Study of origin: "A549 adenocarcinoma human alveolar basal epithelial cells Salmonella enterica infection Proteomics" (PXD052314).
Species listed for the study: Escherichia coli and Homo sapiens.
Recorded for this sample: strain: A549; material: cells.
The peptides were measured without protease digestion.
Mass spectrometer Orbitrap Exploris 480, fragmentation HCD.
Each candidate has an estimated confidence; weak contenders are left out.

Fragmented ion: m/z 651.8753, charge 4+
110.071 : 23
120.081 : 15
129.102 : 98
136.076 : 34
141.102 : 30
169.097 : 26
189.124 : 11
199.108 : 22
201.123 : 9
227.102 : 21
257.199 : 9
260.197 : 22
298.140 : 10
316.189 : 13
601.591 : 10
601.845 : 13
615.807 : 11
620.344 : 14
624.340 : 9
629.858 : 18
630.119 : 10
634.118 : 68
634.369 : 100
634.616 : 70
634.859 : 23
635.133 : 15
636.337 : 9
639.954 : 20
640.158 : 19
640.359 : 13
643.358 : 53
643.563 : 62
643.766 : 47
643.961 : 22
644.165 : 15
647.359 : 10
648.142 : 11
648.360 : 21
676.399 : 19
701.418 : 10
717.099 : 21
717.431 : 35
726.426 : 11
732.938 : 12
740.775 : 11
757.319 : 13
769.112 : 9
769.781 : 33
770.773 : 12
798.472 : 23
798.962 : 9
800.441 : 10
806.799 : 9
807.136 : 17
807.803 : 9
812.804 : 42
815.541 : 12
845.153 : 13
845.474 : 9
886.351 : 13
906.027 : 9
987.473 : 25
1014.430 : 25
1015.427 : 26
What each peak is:
y2: 260.197
y7: 815.541
y12(2+): 676.399
y13(2+): 732.938
y14(2+): 798.472
y16(2+): 906.027
y19(3+): 717.099
y20(3+): 740.775
y21(3+): 769.781
y22(3+): 812.804
y23(3+): 845.153
y23(4+): 634.118
b2: 169.097
b3: 298.140
a2: 141.102
immonium Y: 136.076
y23(4+) M+1: 634.369
y23(4+) M+2: 634.616
y19(3+) M+1: 717.431
Candidate: APESAPLKSKMIYASSKDAIKKKL
Chance of being right: 90%
PTMs: none; Chemical formula: C117H202N30O34S; Mass error: +0.0 ppm; Intensity explained: 41%; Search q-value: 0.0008; Source protein: Cofilin-1 (CFL1, P23528); Measured neutral mass: 2603.472 Da; Residues whose order the peaks leave open: P6-K8, S9-K10, Y13-K17, D18-K22, K23-L24